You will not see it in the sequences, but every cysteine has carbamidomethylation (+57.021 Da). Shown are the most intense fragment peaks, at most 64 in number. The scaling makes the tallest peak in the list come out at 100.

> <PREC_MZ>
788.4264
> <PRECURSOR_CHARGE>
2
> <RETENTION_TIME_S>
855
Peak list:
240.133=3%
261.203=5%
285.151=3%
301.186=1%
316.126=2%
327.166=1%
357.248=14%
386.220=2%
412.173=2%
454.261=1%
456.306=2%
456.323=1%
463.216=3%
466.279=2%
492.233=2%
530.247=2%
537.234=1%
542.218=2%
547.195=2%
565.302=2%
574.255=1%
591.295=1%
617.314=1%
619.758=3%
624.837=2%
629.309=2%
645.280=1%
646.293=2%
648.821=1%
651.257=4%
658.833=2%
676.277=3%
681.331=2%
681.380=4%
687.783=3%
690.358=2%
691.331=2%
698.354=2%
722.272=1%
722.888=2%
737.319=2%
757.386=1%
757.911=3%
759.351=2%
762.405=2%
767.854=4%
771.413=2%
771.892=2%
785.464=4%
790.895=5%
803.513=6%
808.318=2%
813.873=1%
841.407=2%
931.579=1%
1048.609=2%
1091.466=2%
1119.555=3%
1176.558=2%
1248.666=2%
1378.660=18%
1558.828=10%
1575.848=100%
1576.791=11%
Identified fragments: y3 +PLK at 357.248, y4 +V at 456.323, y7 +PLH at 803.513, y8 +Q at 931.579, b5 at 530.247, b6 +D at 645.280, b12(2+) at 658.833, y13-NH3(2+) at 722.888, a3 at 301.186, precursor at 1575.848
Peptide candidates:
1. NTINSDQPLHVPLK 90%
Formula: C69H114N20O22; Calculated monoisotopic mass: 1574.8417 Da; Mass error: -2.2 ppm; Matched intensity: 46%; Bonds covered: 6 of 13; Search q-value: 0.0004; Source protein: E3 ubiquitin-protein ligase PEP5 (PEP5, P12868); Species: Saccharomyces cerevisiae; Observed mass: 1574.838 Da; Stretches of unproven order: N1-S5, P8-H10, L13-K14

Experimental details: Organism: Saccharomyces cerevisiae. Experimental condition: strain: BY4741; material: isolated vacuoles; genotype: wild type; time: stationary phase. Proteolysis: trypsin. The instrument used was timsTOF Pro.